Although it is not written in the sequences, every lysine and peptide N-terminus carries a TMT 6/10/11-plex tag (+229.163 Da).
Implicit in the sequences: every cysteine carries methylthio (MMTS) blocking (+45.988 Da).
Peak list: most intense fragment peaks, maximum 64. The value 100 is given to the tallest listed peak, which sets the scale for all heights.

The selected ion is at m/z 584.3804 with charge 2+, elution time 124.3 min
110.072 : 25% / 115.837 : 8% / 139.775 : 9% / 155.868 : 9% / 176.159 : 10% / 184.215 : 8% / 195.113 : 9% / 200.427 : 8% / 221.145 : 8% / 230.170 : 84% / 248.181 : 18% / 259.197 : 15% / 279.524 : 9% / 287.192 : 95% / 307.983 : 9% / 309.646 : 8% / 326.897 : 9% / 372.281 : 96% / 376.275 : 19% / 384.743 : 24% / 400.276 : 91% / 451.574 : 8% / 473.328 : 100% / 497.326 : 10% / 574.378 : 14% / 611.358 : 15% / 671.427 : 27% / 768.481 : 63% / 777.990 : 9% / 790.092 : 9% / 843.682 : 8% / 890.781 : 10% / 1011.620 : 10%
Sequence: GLPPTPK
Estimated confidence: 0.99
Close rivals: none
PTMs: only the fixed ones
Precursor error: +2.9 ppm
Intensity explained: 76%
Observed mass: 1166.746 Da
Stretches of unproven order: none
Fragment annotation:
376.275,y1+
473.328,y2+
574.378,y3+
671.427,y4+
768.481,y5+
384.743,y5++
287.192,b1+
400.276,b2+
497.326,b3+
259.197,a1+
372.281,a2+
195.113,int PP
230.170,whole tag

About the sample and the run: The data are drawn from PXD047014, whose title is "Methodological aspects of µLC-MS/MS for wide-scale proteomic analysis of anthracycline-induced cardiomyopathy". The biological source of the sample is Oryctolagus cuniculus. Sample details: strain: New Zealand White; material: left ventricular myocardium; tmt channels: daunorubicin-treated and saline control, 3 animals each. Proteins were proteolysed with trypsin. Fragmentation by HCD; spectra measured on Q Exactive.